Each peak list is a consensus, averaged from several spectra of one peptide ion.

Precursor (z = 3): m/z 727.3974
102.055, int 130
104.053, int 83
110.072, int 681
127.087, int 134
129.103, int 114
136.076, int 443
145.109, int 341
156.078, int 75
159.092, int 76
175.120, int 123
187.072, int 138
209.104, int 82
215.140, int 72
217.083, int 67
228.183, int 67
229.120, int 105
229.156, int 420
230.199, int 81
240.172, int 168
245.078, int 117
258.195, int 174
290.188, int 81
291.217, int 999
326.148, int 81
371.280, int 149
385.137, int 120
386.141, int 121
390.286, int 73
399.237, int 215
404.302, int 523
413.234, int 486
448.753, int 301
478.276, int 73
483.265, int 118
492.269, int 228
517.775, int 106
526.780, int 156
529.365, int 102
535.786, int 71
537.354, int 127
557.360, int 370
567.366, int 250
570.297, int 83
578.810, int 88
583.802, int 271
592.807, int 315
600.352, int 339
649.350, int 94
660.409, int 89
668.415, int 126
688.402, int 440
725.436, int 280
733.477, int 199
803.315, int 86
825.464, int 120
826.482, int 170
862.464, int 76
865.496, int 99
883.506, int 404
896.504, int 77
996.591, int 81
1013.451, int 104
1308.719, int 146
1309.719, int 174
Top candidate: (itraq4)-ILWMHASSNLGTGTYLK(itraq4) (high)
Molecular formula: C94[13C]6H158N24[15N]2O26S; Theoretical neutral mass: 2179.1703 Da; Order not shown by the fragments: none
Assigned peaks:
104.053  M immonium
110.072  H immonium
136.076  Y immonium
145.109  cleaved tag
159.092  W immonium
209.104  internal HA
230.199  a1
258.195  b1
291.217  y1
371.280  b2
404.302  y2
413.234  b5²⁺
448.753  b6²⁺
483.265  b7-H2O²⁺
492.269  b7²⁺
526.780  b8-H2O²⁺
529.365  a3
535.786  b8²⁺
557.360  b3
567.366  y3
583.802  b9-H2O²⁺
592.807  b9²⁺
649.350  b10²⁺
660.409  a4
668.415  y4
688.402  b4
725.436  y5
825.464  b5
826.482  y6
865.496  y7-H2O
883.506  y7
896.504  b6
996.591  y8

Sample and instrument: This sample is of Plasmodium falciparum origin. Fragmentation by HCD.